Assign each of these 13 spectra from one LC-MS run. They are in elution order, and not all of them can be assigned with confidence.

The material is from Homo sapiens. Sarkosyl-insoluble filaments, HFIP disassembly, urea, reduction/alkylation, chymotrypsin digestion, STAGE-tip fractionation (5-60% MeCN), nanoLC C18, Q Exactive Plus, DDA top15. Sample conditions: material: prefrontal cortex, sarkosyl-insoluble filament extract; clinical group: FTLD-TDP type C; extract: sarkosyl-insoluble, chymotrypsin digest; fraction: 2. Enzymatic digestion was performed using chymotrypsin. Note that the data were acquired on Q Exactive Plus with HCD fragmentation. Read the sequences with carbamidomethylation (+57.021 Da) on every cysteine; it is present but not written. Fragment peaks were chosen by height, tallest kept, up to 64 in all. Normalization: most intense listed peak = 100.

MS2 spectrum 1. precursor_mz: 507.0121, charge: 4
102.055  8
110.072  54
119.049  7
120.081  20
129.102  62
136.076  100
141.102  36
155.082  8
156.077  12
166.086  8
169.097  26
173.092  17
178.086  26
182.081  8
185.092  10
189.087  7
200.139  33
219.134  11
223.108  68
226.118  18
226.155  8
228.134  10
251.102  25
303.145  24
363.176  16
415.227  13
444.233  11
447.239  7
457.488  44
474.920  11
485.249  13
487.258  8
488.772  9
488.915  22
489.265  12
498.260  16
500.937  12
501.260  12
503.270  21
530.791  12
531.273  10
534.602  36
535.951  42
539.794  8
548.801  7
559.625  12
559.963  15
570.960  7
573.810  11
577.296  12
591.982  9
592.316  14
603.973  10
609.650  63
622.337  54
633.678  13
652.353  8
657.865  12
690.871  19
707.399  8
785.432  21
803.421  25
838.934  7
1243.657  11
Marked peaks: [(110.072, "imm H"), (120.081, "imm F"), (136.076, "imm Y"), (166.086, "y1"), (223.108, "a2"), (251.102, "b2"), (303.145, "y2"), (363.176, "PQH internal"), (415.227, "y11+++"), (535.951, "y14+++"), (559.625, "y15+++"), (559.963, "y15+++ 13C"), (573.810, "y10++"), (591.982, "y16+++"), (592.316, "y16+++ 13C"), (622.337, "y11++"), (690.871, "y12++"), (803.421, "y14++"), (838.934, "y15++"), (1243.657, "y11")]
Match: YSPAPQHPPAHKQGPKHF with an M+1 precursor
Reliability: 0.90
Close rivals: none found
From protein: IQ motif and SEC7 domain-containing protein 2 (IQSEC2, Q5JU85); Species: Homo sapiens; Precursor neutral mass: 2024.019 Da (M+1 peak); Stretches of unproven order: Y1-S2, P5-Q6, P9-K16

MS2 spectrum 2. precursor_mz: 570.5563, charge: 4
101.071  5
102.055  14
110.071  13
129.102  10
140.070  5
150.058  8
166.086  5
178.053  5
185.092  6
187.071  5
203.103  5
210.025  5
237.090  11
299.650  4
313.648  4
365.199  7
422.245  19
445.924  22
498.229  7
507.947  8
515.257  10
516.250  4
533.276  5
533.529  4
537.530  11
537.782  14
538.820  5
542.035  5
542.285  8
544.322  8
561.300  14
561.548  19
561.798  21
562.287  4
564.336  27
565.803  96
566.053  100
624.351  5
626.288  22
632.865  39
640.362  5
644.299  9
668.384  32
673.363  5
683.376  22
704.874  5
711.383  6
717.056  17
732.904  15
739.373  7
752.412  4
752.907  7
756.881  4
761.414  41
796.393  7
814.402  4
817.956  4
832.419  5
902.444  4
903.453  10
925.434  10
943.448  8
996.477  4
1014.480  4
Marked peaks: [(101.071, "imm Q"), (102.055, "a1"), (110.071, "imm H"), (187.071, "GE internal"), (203.103, "a2"), (313.648, "b5-H2O++"), (422.245, "y10+++"), (445.924, "y11+++"), (498.229, "b4-H2O"), (507.947, "y13+++"), (515.257, "TERQ internal"), (544.322, "y4"), (564.336, "y9++"), (565.803, "prec-H2O++++"), (566.053, "prec-NH3++++"), (624.351, "y10-NH3++"), (626.288, "b5-H2O"), (632.865, "y10++"), (640.362, "y16+++"), (644.299, "b5"), (668.384, "y11++"), (673.363, "y5"), (683.376, "y17+++"), (717.056, "y18+++"), (732.904, "y12++"), (739.373, "b13++"), (752.412, "y13-H2O++"), (752.907, "y13-NH3++"), (761.414, "y13++"), (796.393, "b7-H2O"), (814.402, "b7"), (817.956, "y14++"), (925.434, "b8-H2O"), (943.448, "b8"), (996.477, "b9-H2O"), (1014.480, "b9")]
Match: ETERQLGEAHGRLKEQRQL with an M+1 precursor
Reliability: 0.99
Close rivals: none found
From protein: Early endosome antigen 1 (EEA1, Q15075); Species: Homo sapiens; Precursor neutral mass: 2278.196 Da (M+1 peak); Stretches of unproven order: R4-Q5, G11-L13, Q16-L19

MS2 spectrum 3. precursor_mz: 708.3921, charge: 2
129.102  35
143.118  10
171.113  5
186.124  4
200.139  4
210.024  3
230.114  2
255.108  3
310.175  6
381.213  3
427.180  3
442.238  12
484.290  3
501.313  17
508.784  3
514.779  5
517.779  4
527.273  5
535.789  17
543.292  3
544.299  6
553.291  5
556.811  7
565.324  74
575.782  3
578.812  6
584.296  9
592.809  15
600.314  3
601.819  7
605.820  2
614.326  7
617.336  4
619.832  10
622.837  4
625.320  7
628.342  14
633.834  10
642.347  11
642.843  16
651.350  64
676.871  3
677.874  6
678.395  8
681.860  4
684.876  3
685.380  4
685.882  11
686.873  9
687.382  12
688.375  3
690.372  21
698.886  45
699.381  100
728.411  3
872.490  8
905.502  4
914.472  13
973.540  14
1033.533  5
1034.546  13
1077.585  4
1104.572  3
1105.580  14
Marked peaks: [(143.118, "a2"), (171.113, "b2"), (186.124, "GK internal"), (442.238, "b4"), (484.290, "y4-NH3"), (501.313, "y4"), (527.273, "b10-NH3++"), (535.789, "b10++"), (543.292, "b5"), (544.299, "b5 13C"), (556.811, "y10-NH3++"), (565.324, "y10++"), (584.296, "b11-NH3++"), (592.809, "b11++"), (600.314, "b6"), (614.326, "y11-NH3++"), (622.837, "y11++"), (633.834, "b12-NH3++"), (642.347, "b12++"), (687.382, "y6"), (698.886, "prec-H2O++"), (699.381, "prec-NH3++"), (728.411, "b7"), (872.490, "y8"), (914.472, "b9"), (973.540, "y9")]
Match: GLDRTGKGERNVL with an M+1 precursor
Reliability: 0.99
Close rivals: none found
From protein: Heat shock 70 kDa protein 1A (HSPA1A, P0DMV8); Species: Homo sapiens; Precursor neutral mass: 1414.770 Da (M+1 peak); Stretches of unproven order: G1-L2, G8-E9

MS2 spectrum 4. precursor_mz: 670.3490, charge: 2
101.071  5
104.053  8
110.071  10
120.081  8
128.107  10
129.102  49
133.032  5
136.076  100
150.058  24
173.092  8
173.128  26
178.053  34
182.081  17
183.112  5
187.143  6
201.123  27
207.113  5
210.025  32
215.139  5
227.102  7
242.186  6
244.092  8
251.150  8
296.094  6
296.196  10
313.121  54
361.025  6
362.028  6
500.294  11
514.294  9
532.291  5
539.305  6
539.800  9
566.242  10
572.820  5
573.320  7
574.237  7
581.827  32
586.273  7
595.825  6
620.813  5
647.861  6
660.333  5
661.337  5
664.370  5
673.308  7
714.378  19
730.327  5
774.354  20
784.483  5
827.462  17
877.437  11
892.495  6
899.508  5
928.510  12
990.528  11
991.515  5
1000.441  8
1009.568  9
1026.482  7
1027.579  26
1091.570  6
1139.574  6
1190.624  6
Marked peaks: [(104.053, "imm M"), (136.076, "imm Y"), (150.058, "y1"), (173.128, "a2"), (183.112, "b2-H2O"), (187.143, "TI-CO internal"), (201.123, "b2"), (215.139, "TI internal"), (242.186, "IK internal"), (244.092, "DGA internal"), (296.196, "b3-H2O"), (313.121, "y2"), (514.294, "b10++"), (595.825, "b11++"), (620.813, "y11++"), (661.337, "prec-H2O++"), (784.483, "b7"), (899.508, "b8"), (1009.568, "b10-H2O"), (1026.482, "y9"), (1027.579, "b10"), (1139.574, "y10"), (1190.624, "b11")]
Match: VTIKKDVDGAYM
Reliability: 0.99
Close rivals: none found
From protein: Keratin, type II cytoskeletal 1 (KRT1, P04264); Species: Homo sapiens; Precursor neutral mass: 1338.683 Da; Specificity: one end was not made by the enzyme; Stretches of unproven order: K4-V7, G9-A10

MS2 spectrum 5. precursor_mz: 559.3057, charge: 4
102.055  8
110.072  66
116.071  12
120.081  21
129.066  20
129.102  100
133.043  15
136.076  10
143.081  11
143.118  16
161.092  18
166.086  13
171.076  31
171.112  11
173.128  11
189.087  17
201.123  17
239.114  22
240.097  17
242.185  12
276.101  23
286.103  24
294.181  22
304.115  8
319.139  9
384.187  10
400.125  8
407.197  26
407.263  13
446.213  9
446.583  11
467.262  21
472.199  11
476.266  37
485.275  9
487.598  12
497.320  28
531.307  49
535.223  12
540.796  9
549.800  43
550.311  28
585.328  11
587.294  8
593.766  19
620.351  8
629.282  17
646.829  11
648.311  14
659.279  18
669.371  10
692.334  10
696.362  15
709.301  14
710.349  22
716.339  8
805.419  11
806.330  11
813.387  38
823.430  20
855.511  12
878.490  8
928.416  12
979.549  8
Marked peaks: [(102.055, "imm E"), (476.266, "y8-H2O++"), (485.275, "y8++"), (497.320, "b4"), (540.796, "y9-NH3++"), (620.351, "y11++"), (855.511, "y7")]
Match: QRVIPEDGPAAQNPENVKRL with an M+3 precursor
Reliability: 0.35
Close rivals: none found
Precursor neutral mass: 2233.194 Da (M+3 peak)

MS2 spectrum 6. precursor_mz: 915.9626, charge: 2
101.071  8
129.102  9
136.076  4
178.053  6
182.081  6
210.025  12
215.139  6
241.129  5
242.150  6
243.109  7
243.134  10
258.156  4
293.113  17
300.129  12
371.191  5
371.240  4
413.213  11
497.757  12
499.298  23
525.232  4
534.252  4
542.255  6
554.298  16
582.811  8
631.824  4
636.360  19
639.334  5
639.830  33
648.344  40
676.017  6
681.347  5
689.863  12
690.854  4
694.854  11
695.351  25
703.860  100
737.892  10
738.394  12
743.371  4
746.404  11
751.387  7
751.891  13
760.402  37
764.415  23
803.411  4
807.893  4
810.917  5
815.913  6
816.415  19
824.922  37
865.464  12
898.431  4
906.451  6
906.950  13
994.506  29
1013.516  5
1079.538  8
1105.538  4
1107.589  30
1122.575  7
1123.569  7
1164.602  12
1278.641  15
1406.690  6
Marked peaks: [(101.071, "imm Q"), (136.076, "imm Y"), (182.081, "y1"), (215.139, "EL-CO internal"), (241.129, "b2-NH3"), (242.150, "LQ internal"), (243.109, "NQ internal"), (243.134, "EL internal"), (258.156, "b2"), (293.113, "y2-H2O"), (300.129, "GNQ internal"), (371.191, "QLE internal"), (371.240, "b3"), (413.213, "LGNQ internal"), (497.757, "b8++"), (499.298, "b4"), (534.252, "y4-H2O"), (554.298, "b9++"), (582.811, "b10++"), (636.360, "b5"), (639.830, "b11++"), (694.854, "b12-H2O++"), (695.351, "b12-NH3++"), (703.860, "b12++"), (746.404, "b6-H2O"), (751.891, "b13-NH3++"), (760.402, "b13++"), (764.415, "b6"), (815.913, "b14-H2O++"), (816.415, "b14-NH3++"), (824.922, "b14++"), (865.464, "b7"), (906.451, "prec-H2O++"), (906.950, "prec-NH3++"), (994.506, "b8"), (1107.589, "b9"), (1164.602, "b10")]
Match: TRLQHQTELGNQLEY with an M+1 precursor
Reliability: 0.99
Close rivals: none found
From protein: Serine/threonine-protein kinase TAO2 (TAOK2, Q9UL54); Species: Homo sapiens; Precursor neutral mass: 1829.911 Da (M+1 peak); Stretches of unproven order: T1-R2

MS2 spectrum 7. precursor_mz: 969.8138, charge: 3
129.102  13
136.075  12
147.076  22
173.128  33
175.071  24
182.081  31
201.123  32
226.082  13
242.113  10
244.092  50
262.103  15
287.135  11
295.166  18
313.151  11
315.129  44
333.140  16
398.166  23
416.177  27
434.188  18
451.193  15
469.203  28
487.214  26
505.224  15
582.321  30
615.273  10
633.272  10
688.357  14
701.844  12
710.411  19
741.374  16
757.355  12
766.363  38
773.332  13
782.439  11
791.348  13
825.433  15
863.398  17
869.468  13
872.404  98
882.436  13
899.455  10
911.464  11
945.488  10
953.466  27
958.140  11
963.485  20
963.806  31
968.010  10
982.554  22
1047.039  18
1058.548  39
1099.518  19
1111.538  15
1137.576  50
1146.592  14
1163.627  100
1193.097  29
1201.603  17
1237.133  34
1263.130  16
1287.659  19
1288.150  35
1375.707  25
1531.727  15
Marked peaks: [(136.075, "imm Y"), (147.076, "a2"), (173.128, "SI-CO internal"), (175.071, "b2"), (182.081, "y1"), (201.123, "SI internal"), (244.092, "b3-H2O"), (262.103, "b3"), (287.135, "QGT internal"), (295.166, "y2"), (315.129, "b4-H2O"), (333.140, "b4"), (416.177, "b5-H2O"), (434.188, "b5"), (487.214, "b6-H2O"), (505.224, "b6"), (582.321, "y5"), (615.273, "b7-H2O"), (688.357, "y12++"), (701.844, "b14++"), (710.411, "y6"), (741.374, "PEKKEE internal"), (757.355, "b15-H2O++"), (766.363, "b15++"), (773.332, "b9-H2O"), (791.348, "b9"), (825.433, "y7"), (863.398, "b17-H2O++"), (872.404, "b17++"), (945.488, "y16++"), (963.485, "prec-H2O+++"), (963.806, "prec-NH3+++"), (1058.548, "y18++"), (1137.576, "y20++"), (1146.592, "y10-NH3"), (1163.627, "y10"), (1193.097, "y21-NH3++"), (1201.603, "y21++"), (1237.133, "y22++"), (1263.130, "b24++"), (1287.659, "y23++"), (1375.707, "y12"), (1531.727, "b15")]
Match: SSSATAQGTPEKKEEPDPLQDKSISLY with an M+1 precursor
Reliability: 0.99
Close rivals: none found
From protein: Protein FAM210A (FAM210A, Q96ND0); Species: Homo sapiens; Precursor neutral mass: 2906.420 Da (M+1 peak); Stretches of unproven order: G8-T9, P10-E11, K12-E14, P16-D17, P18-Q20, S23-I24

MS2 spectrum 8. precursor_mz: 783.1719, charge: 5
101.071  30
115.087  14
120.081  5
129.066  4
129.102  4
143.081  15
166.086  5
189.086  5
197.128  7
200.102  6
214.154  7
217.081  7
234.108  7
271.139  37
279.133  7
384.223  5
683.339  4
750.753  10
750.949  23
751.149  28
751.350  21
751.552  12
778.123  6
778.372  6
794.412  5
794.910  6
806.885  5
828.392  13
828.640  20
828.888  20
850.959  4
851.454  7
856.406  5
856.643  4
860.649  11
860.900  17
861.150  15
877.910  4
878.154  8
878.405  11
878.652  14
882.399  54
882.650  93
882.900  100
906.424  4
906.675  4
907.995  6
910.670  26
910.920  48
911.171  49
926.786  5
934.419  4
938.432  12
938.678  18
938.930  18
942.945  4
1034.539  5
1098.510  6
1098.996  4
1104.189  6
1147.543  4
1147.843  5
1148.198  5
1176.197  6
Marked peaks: [(101.071, "imm Q"), (115.087, "a2"), (120.081, "imm F"), (143.081, "b2"), (166.086, "y1"), (271.139, "b3"), (384.223, "b4"), (1098.510, "y18++"), (1104.189, "y28+++")]
Match: AAQISESDLNERSANKEESEKERPEEQGPRMAFF with an M+2 precursor
Reliability: 0.50
Close rivals: none found
Precursor neutral mass: 3910.823 Da (M+2 peak)

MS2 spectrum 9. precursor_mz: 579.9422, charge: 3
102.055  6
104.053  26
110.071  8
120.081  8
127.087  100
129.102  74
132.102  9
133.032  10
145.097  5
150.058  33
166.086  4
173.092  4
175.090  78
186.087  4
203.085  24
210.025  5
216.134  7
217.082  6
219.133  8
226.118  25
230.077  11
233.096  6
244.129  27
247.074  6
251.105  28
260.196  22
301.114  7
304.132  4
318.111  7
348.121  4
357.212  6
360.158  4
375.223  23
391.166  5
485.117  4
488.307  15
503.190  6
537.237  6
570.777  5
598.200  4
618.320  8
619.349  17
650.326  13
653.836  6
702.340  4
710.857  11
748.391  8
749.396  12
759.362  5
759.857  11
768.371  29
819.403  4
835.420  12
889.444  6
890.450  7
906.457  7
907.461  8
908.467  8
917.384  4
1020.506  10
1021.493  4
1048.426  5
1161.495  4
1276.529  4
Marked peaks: [(102.055, "imm E"), (104.053, "imm M"), (132.102, "y1"), (175.090, "a2"), (186.087, "NA internal"), (203.085, "b2"), (216.134, "SK internal"), (217.082, "SE internal"), (230.077, "DN internal"), (244.129, "DK internal"), (247.074, "MD internal"), (260.196, "y2"), (301.114, "DNA internal"), (318.111, "b3"), (348.121, "SEM internal"), (357.212, "y3-H2O"), (360.158, "MID internal"), (375.223, "y3"), (488.307, "y4"), (503.190, "b5"), (618.320, "y11++"), (619.349, "y5"), (653.836, "y12++"), (702.340, "y13-NH3++"), (710.857, "y13++"), (748.391, "y6"), (759.362, "y14-H2O++"), (759.857, "y14-NH3++"), (768.371, "y14++"), (835.420, "y7"), (906.457, "y8"), (907.461, "y8 13C"), (908.467, "y8 13C2"), (1020.506, "y9")]
Match: AMDNASKNASEMIDKL
Reliability: 0.99
Close rivals: none found
From protein: ATP synthase F(1) complex subunit gamma, mitochondrial (ATP5F1C, P36542); Species: Homo sapiens; Precursor neutral mass: 1736.805 Da; Specificity: one end was not made by the enzyme; Stretches of unproven order: A1-M2, S6-K7

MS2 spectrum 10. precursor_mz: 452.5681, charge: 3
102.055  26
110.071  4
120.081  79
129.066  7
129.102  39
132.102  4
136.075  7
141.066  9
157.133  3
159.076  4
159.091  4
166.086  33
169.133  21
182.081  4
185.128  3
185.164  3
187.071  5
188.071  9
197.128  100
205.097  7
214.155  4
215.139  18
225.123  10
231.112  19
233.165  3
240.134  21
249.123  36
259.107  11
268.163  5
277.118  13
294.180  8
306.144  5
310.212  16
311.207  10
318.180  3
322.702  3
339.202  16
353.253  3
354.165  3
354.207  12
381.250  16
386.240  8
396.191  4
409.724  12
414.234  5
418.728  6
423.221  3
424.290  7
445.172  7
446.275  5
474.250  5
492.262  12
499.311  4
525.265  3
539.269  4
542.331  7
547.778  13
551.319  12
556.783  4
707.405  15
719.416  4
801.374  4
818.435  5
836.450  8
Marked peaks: [(102.055, "a1"), (120.081, "imm F"), (166.086, "y1"), (215.139, "a2"), (225.123, "b2-H2O"), (294.180, "y2"), (354.165, "b3-H2O"), (354.207, "y6++"), (386.240, "KEK internal"), (409.724, "y7-H2O++"), (414.234, "EGVK internal"), (418.728, "y7++"), (423.221, "y3"), (492.262, "y8++"), (547.778, "y9-H2O++"), (551.319, "y4"), (556.783, "y9++"), (707.405, "y6"), (818.435, "y7-H2O"), (836.450, "y7")]
Match: ELEFEGVKEKF with an M+1 precursor
Reliability: 0.99
Close rivals: none found
From protein: V-type proton ATPase catalytic subunit A (ATP6V1A, P38606); Species: Homo sapiens; Precursor neutral mass: 1354.682 Da (M+1 peak); Stretches of unproven order: E1-L2, G6-V7

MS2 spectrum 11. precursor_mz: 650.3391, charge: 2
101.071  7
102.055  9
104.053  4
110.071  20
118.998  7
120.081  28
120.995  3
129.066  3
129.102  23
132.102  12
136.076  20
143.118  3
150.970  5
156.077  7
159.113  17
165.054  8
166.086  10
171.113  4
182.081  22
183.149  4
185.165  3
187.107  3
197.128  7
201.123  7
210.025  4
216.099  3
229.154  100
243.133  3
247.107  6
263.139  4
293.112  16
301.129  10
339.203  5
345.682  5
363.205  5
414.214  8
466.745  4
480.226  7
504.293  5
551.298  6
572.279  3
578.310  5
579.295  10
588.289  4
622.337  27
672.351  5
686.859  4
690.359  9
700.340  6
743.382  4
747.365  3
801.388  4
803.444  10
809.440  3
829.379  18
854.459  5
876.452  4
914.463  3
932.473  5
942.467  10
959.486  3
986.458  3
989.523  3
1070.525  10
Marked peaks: [(101.071, "imm Q"), (102.055, "imm E"), (110.071, "imm H"), (132.102, "y1"), (136.076, "imm Y"), (229.154, "y2"), (301.129, "b2"), (339.203, "y3-H2O"), (414.214, "b3"), (572.279, "b5"), (700.340, "b6"), (801.388, "a7"), (829.379, "b7"), (942.467, "b8"), (1070.525, "b9")]
Match: YHLSAQEIQPL with an M+1 precursor
Reliability: 0.99
Close rivals: none found
From protein: Cytosolic endo-beta-N-acetylglucosaminidase (ENGASE, Q8NFI3); Species: Homo sapiens; Precursor neutral mass: 1298.664 Da (M+1 peak); Stretches of unproven order: Y1-H2, S4-A5

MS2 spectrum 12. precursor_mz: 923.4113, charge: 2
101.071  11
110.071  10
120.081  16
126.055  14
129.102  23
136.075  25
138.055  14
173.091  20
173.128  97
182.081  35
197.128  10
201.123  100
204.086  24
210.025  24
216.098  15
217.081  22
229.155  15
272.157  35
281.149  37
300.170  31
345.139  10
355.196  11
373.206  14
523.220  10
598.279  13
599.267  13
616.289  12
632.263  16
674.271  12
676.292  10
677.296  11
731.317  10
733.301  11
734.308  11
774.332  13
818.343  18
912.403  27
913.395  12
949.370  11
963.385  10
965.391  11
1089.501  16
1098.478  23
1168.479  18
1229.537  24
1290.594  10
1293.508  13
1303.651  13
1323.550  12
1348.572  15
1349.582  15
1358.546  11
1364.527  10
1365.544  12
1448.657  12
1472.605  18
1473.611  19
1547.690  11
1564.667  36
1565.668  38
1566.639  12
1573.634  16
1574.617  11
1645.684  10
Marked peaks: [(136.075, "imm Y"), (173.091, "AT internal"), (173.128, "a2"), (182.081, "y1"), (201.123, "b2"), (216.098, "TN internal"), (217.081, "SE internal"), (272.157, "b3"), (281.149, "y2"), (345.139, "TNE internal"), (355.196, "b4-H2O"), (373.206, "b4"), (598.279, "b6-H2O"), (599.267, "b6-NH3"), (616.289, "b6"), (774.332, "b14-NH3++"), (912.403, "y8"), (1089.501, "b9"), (1098.478, "y9"), (1229.537, "y10"), (1348.572, "b12"), (1349.582, "b12 13C"), (1358.546, "y11"), (1472.605, "y12"), (1473.611, "y12 13C"), (1564.667, "b14"), (1565.668, "b14 13C"), (1573.634, "y13")]
Match: SLATNEMWRSGDSEVY with an M+1 precursor
Reliability: 0.99
Close rivals: none found
From protein: Single-stranded DNA-binding protein, mitochondrial (SSBP1, Q04837); Species: Homo sapiens; Precursor neutral mass: 1844.808 Da (M+1 peak); Stretches of unproven order: S1-L2, S10-D12, S13-E14

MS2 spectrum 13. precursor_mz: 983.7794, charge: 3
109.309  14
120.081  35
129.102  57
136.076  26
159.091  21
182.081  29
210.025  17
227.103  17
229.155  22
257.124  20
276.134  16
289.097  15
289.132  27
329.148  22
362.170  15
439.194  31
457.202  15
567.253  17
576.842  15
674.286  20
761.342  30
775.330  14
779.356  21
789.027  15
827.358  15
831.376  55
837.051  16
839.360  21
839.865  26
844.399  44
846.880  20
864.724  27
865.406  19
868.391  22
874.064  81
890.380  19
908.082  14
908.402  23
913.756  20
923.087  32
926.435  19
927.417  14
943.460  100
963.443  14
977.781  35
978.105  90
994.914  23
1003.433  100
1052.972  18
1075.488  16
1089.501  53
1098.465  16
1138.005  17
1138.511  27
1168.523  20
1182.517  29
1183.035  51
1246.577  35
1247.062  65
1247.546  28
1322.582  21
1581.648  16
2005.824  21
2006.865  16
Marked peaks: [(120.081, "imm F"), (136.076, "imm Y"), (159.091, "imm W"), (182.081, "y1"), (227.103, "PE internal"), (257.124, "QQ internal"), (276.134, "QF internal"), (289.097, "CQ internal"), (289.132, "b2"), (329.148, "y2"), (439.194, "y3-H2O"), (457.202, "y3"), (567.253, "y4-H2O"), (674.286, "b5"), (775.330, "y11-NH3++"), (827.358, "b7-NH3"), (844.399, "b7"), (890.380, "y14++"), (908.402, "y6"), (926.435, "b8-NH3"), (943.460, "b8"), (963.443, "b17++"), (977.781, "prec-NH3+++"), (994.914, "y16-NH3++"), (1003.433, "y16++"), (1052.972, "y17++"), (1089.501, "b19++"), (1138.005, "y19++"), (1138.511, "y19++ 13C"), (1182.517, "b20++"), (1246.577, "b21++")]
Match: KCQQEGLVPEGGVEEERDHWQQFY with an M+1 precursor
Reliability: 0.99
Close rivals: none found
From protein: F-box only protein 2 (FBXO2, Q9UK22); Species: Homo sapiens; Precursor neutral mass: 2948.316 Da (M+1 peak); Stretches of unproven order: K1-C2, Q3-E5, G6-L7, P9-E10, G11-R17